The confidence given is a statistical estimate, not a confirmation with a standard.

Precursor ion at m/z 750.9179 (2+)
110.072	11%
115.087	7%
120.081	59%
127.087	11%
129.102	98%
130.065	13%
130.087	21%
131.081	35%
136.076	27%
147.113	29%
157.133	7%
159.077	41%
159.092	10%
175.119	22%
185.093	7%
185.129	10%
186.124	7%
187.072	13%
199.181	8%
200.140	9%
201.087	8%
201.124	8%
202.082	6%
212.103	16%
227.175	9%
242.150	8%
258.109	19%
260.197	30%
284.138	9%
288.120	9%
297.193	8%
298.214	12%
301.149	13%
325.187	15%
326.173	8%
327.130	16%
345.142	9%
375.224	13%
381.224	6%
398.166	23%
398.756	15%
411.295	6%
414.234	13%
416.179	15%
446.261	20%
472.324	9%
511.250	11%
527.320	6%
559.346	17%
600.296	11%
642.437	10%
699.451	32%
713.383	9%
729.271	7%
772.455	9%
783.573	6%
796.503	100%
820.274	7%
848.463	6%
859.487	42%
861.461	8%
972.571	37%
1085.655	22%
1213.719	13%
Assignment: SAEGALLSNVLADIK, probability 99%
Mods: none; Elemental formula: C65H113N17O23; Monoisotopic mass: 1499.8195 Da; Share of listed intensity explained: 51%; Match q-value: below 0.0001; Source protein: AP-3 complex subunit delta domain-containing protein (DPMN_085914, A0A9D4BKP6); Precursor neutral mass: 1499.821 Da
Ions assigned: y1 147.113; y2 260.197; y3 375.224; y4 446.261; y5 559.346; y7 772.455; y8 859.487; y9 972.571; y10 1085.655; y12 1213.719; b2 159.077; b3 288.120; b4 345.142; b5 416.179; y1-18 129.102; y1-17 130.087; b4-18 327.130; b5-18 398.166; b6-18 511.250; a2 131.081; internal GAL 242.150; internal AEG 258.109; internal ALL 298.214; internal SNV 301.149; internal LSNV 414.234

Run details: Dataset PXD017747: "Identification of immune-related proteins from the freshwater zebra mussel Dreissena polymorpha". The sample under study is from Dreissena polymorpha. The digestion used trypsin. Data were collected on Q Exactive HF.